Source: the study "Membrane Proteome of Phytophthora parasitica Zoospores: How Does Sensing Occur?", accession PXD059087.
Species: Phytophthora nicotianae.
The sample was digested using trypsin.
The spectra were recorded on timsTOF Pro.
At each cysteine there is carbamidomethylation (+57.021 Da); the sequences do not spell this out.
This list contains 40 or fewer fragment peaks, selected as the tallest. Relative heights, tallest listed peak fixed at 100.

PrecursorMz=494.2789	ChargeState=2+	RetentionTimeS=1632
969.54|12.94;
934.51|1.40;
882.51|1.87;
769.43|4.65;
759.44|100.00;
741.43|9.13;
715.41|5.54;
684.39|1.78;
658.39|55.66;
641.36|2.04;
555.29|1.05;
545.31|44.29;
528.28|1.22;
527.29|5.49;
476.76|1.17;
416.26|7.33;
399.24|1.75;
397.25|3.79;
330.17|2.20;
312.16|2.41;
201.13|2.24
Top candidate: DLTLEQLR
P(correct): 0.99
Not ruled out: none found
Molecular formula: C42H74N12O15
Error: +3.6 ppm
Cleavages seen: 4 of 7
From protein: Steroid-binding protein 3 (AM587_10003336, W2FUV4)
Residues: 166-173
Organism: Phytophthora nicotianae
Residues whose order the peaks leave open: D1-L2, Q6-R8
Fragment assignments: 416.26 [y3] | 545.31 [y4] | 658.39 [y5] | 759.44 [y6] | 330.17 [b3] | 399.24 [y3-NH3] | 527.29 [y4-H2O] | 528.28 [y4-NH3] | 641.36 [y5-NH3] | 741.43 [y6-H2O] | 312.16 [b3-H2O]